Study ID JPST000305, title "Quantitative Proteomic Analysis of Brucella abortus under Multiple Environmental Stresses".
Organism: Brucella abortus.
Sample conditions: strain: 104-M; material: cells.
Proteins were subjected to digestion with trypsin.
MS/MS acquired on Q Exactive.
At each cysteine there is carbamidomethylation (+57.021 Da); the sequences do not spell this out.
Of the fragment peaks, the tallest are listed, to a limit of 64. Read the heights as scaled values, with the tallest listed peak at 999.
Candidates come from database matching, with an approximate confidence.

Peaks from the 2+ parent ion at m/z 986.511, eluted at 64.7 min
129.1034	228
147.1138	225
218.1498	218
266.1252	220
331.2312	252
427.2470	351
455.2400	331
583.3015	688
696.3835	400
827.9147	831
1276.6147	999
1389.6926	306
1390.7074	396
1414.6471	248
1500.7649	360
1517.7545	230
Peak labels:
* 147.1138 = y1 +K
* 218.1498 = y2 +A
* 331.2312 = y3 +L
* 1276.6147 = y12
* 1389.6926 = y13 +I
* 1517.7545 = y14 +Q
* 827.9147 = y15^2 +H
* 455.2400 = b4
* 583.3015 = b5 +Q
* 696.3835 = b6 +I
* 129.1034 = y1-H2O
* 1500.7649 = y14-NH3
* 427.2470 = a4
* 266.1252 = internal HQ
* 1390.7074 = y13 iso1
Proposed peptide: GFIHQISDESGLDELLAK, 90%
Modifications: none
Elemental formula: C87H138N22O30
Share of listed intensity explained: 96%
Cleavages seen: 7 of 17
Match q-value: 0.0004
Protein match: Tyrosine--tRNA ligase (tyrS, Q57DI5)
Measured neutral mass: 1971.007 Da
Stretches of unproven order: G1-I3, S7-L15